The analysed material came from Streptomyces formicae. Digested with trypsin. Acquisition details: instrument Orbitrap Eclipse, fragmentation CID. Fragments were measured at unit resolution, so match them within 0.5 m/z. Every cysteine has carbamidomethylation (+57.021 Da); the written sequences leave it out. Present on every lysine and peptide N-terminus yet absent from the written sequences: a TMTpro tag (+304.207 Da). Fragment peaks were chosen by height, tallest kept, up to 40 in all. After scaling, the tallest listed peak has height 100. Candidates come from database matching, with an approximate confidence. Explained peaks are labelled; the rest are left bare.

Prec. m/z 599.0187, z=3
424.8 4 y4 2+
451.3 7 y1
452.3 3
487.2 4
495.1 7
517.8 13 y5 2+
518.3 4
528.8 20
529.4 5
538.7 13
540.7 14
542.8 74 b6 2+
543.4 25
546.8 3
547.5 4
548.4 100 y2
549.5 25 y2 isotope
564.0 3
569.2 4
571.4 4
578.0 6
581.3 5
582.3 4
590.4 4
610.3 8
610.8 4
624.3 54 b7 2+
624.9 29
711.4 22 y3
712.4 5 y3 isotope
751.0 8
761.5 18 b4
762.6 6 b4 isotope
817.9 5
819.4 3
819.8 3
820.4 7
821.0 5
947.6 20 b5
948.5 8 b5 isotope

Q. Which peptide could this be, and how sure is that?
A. LLTEWHYPK
Est. probability: 0.99
Competing matches: none in contention